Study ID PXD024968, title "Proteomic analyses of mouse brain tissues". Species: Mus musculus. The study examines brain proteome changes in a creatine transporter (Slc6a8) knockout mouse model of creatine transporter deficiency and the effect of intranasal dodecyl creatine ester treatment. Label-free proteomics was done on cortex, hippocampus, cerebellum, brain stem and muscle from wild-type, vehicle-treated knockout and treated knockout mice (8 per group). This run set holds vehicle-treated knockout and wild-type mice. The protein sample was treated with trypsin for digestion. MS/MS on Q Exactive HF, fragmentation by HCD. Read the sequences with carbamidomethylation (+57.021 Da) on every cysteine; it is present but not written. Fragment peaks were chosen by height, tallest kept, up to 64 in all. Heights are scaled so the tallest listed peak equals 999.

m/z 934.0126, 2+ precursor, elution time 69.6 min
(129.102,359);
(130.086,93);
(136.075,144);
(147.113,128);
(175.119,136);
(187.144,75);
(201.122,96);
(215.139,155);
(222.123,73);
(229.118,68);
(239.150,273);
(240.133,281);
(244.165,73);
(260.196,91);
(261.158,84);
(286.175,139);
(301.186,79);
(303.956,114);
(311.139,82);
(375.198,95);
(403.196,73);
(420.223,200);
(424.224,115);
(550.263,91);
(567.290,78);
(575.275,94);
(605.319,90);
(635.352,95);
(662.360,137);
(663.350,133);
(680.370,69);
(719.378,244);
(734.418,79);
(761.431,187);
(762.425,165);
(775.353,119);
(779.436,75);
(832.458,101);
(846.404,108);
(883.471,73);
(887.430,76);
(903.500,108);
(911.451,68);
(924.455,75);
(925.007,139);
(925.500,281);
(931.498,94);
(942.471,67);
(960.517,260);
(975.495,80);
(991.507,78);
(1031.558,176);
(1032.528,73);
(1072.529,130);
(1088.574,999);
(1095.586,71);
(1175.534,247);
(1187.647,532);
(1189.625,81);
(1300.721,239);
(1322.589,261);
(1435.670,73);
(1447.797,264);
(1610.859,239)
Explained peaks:
147.113	y1
260.196	y2
662.360	y5
719.378	y6
832.458	y7
903.500	y8
960.517	y9
1031.558	y10
1088.574	y11
1187.647	y12
1300.721	y13
1447.797	y14
1610.859	y15
420.223	b3
567.290	b4
680.370	b5
779.436	b6
129.102	y1-H2O
130.086	y1-NH3
239.150	b2-H2O
240.133	b2-NH3
403.196	b3-NH3
550.263	b4-NH3
663.350	b5-NH3
761.431	b6-H2O
762.425	b6-NH3
925.007	precursor-H2O^2
925.500	precursor-NH3^2
261.158	internal-FL
311.139	internal-YF
424.224	internal-YFL
136.075	Y immonium
Assignment: QKYFLVGAGAIGCELLK
Confidence: 99%
Molecular formula: C86H139N21O23S; Precursor error: +1.8 ppm; Share of listed intensity explained: 67%; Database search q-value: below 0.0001; Order taken from the database: Q1-K2, C13-L15